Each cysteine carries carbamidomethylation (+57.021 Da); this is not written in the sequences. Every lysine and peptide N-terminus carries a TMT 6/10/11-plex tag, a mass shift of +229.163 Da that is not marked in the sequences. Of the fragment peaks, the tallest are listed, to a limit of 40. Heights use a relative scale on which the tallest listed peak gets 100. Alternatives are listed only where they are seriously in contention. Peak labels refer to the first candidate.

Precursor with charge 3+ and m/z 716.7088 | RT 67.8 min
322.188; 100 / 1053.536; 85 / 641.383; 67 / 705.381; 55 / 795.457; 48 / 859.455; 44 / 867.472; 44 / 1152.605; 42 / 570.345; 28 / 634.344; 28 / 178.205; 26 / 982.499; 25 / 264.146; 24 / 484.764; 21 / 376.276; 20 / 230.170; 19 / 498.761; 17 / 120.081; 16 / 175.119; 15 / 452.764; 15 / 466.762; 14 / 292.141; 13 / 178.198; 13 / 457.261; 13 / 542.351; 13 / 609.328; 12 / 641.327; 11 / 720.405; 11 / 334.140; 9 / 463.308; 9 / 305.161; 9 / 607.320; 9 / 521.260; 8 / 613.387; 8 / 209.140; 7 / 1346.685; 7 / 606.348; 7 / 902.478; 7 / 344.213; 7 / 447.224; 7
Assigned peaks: 120.081 imm F | 175.119 y_1 | 230.170 cleaved tag | 292.141 int PGH | 305.161 y_2-NH3 | 322.188 y_2 | 334.140 int ADF | 447.224 int ADFL | 457.261 b_3-CH4SO | 498.761 b_8 2+ | 521.260 b_3 | 570.345 b_4-CH4SO | 606.348 a_4 | 607.320 y_5 | 634.344 b_4 | 641.327 b_11 2+ | 641.383 b_5-CH4SO | 705.381 b_5 | 720.405 y_6 | 795.457 b_7-CH4SO | 859.455 b_7 | 867.472 y_7 | 982.499 y_8 | 1053.536 y_9 | 1152.605 y_10 | 1346.685 y_12
Proposed peptides: {"M[Oxidation]GSLAPGHVADFLVADFR": "99%"}
PTMs: oxidation on M1
Formula: C94[13C]4H151N24[15N]O27S
Precursor error: +0.4 ppm
Cleavages seen: 13 of 17
Source protein: Ketohexokinase (Khk, P97328)
Measured neutral mass: 2147.105 Da
Order not fixed by the main ion series: M1-S3, V14-D16

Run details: Taxonomy: Mus musculus. Conditions of this sample: run type: fraction series; material: liver; genotype: Hlcs floxed; time: 24 h fasted; tmt mix: eGFP-injected control and iCre-injected Hlcs liver knockout; fraction: 5. For digestion, trypsin was used. The instrument was Orbitrap Fusion Lumos, and the fragmentation method was HCD.